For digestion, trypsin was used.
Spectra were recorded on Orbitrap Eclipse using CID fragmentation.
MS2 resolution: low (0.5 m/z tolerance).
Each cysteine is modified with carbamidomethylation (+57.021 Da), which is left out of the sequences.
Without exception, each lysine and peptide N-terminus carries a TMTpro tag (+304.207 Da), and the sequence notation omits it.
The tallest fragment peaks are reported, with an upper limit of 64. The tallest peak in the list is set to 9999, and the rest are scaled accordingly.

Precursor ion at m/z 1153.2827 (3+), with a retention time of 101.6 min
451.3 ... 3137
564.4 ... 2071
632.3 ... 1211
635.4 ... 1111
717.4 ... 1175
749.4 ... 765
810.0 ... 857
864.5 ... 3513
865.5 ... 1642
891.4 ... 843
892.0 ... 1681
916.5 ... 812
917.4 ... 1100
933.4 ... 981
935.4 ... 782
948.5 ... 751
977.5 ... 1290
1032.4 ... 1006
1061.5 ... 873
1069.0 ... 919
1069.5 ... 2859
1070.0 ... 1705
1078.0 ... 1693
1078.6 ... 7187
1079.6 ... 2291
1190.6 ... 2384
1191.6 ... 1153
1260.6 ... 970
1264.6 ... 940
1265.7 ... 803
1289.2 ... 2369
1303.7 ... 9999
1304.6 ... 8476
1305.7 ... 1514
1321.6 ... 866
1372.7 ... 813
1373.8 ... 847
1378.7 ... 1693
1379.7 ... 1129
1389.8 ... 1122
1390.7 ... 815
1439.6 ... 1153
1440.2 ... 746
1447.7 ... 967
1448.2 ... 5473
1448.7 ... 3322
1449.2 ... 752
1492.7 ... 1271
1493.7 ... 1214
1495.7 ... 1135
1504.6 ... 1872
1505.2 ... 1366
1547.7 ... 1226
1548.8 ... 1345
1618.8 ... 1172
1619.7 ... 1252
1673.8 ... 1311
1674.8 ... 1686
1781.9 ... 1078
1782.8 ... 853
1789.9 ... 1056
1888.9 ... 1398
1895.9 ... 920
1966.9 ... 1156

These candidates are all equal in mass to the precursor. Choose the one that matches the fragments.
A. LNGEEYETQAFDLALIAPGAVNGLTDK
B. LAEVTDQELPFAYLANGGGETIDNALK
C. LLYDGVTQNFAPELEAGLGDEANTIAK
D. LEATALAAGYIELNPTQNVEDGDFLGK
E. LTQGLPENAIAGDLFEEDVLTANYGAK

B, LAEVTDQELPFAYLANGGGETIDNALK. How many b and y ions match? 2 for A, 20 for B, 3 for C, 3 for D and 2 for E.

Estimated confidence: 99%
Marked peaks: {"y1": 451.3, "y2": 564.4, "y3": 635.4, "b4": 717.4, "y4": 749.4, "b12++": 810.0, "y5": 864.5, "y5 13C": 865.5, "b13++": 891.4, "b6": 933.4, "b14++": 948.5, "y6": 977.5, "b7": 1061.5, "b17++ or y18-H2O++": 1069.0, "y18++": 1078.0, "y7": 1078.6, "y7 13C": 1079.6, "b8 or b20++": 1190.6, "y9": 1264.6, "y9 13C": 1265.7, "b9": 1303.7, "b9 13C": 1304.6, "y10": 1321.6, "y11": 1378.7, "y11 13C": 1379.7, "b25++": 1448.2, "y12": 1492.7, "y12 13C": 1493.7, "b26++": 1504.6, "b11": 1547.7, "b11 13C": 1548.8, "b12": 1618.8, "b12 13C": 1619.7, "b13": 1781.9, "b13 13C": 1782.8}